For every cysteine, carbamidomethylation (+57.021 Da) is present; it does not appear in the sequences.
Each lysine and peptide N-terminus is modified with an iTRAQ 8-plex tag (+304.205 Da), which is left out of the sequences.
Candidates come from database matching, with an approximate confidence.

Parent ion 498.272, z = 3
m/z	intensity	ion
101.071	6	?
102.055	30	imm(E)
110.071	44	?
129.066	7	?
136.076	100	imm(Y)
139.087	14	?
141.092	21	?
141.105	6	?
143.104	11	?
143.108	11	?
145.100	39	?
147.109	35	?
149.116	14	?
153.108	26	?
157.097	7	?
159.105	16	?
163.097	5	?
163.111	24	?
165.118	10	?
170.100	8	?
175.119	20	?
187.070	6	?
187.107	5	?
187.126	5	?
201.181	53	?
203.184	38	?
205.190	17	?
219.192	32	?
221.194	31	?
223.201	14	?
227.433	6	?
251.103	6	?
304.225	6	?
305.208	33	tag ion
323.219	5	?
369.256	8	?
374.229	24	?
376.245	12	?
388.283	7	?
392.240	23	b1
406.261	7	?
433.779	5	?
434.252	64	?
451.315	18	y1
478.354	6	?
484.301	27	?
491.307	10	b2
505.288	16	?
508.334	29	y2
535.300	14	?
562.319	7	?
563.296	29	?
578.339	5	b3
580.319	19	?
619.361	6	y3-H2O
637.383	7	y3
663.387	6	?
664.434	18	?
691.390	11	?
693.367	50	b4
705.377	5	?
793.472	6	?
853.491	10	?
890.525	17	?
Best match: SVSDYEGK
Confidence in the match: 0.99
Precursor neutral mass: 1491.794 Da | Order taken from the database: none

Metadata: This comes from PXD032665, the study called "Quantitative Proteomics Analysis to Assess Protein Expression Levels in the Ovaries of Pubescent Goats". Sample source (organism): Capra hircus. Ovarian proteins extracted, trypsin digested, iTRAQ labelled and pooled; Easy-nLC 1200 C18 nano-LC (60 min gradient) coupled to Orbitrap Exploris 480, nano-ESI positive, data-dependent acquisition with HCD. Enzyme: trypsin.